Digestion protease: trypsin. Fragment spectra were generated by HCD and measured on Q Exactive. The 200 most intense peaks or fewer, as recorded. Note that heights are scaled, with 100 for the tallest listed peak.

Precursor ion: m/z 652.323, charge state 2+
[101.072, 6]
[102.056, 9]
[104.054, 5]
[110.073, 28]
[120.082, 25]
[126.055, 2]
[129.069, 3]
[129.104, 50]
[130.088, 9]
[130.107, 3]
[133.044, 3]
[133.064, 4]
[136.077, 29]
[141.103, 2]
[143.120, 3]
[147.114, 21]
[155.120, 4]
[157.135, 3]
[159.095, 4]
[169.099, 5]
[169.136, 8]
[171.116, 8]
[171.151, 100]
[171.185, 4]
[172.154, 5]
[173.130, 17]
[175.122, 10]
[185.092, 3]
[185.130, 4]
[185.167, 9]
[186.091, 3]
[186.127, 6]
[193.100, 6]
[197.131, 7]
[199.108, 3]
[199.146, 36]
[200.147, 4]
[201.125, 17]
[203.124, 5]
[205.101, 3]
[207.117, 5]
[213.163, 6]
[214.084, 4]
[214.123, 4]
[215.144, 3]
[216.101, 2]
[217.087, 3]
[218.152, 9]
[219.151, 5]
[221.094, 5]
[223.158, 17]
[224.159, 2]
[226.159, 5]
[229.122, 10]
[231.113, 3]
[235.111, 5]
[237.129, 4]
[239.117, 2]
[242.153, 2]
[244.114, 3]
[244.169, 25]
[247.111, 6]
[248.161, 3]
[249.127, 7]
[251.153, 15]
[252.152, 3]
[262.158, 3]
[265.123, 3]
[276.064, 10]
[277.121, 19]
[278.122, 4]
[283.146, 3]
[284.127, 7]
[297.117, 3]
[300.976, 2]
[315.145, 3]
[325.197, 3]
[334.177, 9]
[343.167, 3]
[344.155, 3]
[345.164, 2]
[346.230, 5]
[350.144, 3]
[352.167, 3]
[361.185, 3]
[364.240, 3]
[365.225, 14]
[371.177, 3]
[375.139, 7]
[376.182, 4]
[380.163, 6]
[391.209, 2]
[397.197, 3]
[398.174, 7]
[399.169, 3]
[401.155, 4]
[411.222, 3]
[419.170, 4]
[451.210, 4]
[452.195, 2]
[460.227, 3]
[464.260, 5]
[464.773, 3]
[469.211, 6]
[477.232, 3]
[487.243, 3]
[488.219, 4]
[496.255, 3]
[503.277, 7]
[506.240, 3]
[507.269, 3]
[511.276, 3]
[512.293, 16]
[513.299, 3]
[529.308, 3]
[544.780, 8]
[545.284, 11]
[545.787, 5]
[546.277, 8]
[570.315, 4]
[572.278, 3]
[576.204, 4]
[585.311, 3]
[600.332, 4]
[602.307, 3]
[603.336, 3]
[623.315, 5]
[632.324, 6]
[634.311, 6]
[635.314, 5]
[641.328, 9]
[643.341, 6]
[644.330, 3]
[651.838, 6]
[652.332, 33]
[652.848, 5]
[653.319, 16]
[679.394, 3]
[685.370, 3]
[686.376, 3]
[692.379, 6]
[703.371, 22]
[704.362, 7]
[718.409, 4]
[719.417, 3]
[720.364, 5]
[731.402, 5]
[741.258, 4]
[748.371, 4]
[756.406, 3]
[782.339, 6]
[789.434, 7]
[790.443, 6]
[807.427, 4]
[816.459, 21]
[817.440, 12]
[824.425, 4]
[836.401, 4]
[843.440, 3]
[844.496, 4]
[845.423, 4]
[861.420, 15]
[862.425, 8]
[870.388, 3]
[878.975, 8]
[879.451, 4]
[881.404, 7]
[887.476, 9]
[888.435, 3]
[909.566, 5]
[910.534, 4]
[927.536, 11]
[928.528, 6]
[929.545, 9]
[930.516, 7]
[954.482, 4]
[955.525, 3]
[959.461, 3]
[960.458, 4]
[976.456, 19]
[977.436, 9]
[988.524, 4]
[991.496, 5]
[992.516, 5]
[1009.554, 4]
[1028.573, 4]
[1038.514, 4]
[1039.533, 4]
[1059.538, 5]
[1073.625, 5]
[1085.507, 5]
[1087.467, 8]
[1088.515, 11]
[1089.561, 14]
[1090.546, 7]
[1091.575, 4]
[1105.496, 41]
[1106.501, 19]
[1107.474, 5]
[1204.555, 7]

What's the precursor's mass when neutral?
The value is 1302.631 Da, the product of (m/z − 1.00728) and 2.

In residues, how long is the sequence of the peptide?
11 residues.

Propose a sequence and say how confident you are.
  VVEDGYEFFAK - very high, 99%

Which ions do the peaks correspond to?
- 102.06: imm E
- 120.08: imm F
- 129.10: y1-H2O+
- 130.09: y1-NH3+
- 130.11: y1-H2O+ 13C
- 136.08: imm Y
- 147.11: y1+
- 171.15: a2+
- 172.15: a2+ 13C
- 199.15: b2+
- 201.13: y2-NH3+
- 218.15: y2+
- 365.23: y3+
- 512.29: y4+
- 513.30: y4+ 13C
- 623.32: y5-H2O+
- 641.33: y5+
- 861.42: y7+
- 862.43: y7+ 13C
- 976.46: y8+
- 1087.47: y9-H2O+
- 1105.50: y9+
- 1106.50: y9+ 13C
- 1204.56: y10+

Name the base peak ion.
m/z 171.151 corresponds to a2+, i.e. the first 2 residues (VV), charge 1+, minus CO.